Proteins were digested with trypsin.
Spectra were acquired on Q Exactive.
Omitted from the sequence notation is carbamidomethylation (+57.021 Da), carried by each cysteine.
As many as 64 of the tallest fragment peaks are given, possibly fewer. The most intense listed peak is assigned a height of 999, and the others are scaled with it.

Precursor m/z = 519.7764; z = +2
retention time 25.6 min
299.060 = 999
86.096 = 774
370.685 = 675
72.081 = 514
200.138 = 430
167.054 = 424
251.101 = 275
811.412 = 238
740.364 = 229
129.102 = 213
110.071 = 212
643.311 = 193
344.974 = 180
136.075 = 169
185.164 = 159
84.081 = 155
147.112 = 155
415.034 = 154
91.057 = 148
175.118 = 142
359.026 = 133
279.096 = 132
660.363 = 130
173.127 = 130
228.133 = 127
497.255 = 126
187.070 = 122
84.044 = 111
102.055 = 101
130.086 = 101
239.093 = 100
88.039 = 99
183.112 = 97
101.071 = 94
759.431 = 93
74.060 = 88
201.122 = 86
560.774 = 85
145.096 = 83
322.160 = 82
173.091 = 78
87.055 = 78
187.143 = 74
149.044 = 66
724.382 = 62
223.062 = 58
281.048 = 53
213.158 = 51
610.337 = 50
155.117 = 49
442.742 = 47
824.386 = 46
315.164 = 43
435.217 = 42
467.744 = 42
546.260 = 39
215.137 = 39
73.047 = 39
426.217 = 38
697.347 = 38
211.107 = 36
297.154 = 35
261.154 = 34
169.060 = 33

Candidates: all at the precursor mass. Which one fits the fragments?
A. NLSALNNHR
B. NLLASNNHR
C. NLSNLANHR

Option C, NLSNLANHR.

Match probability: 0.99
Fragment matches:
* 86.096 = imm L/I
* 87.055 = a1
* 110.071 = imm H
* 175.118 = y1
* 200.138 = a2
* 211.107 = b2-17
* 228.133 = b2
* 297.154 = b3-18
* 315.164 = b3
* 426.217 = y3
* 497.255 = y4
* 610.337 = y5
* 724.382 = y6
* 811.412 = y7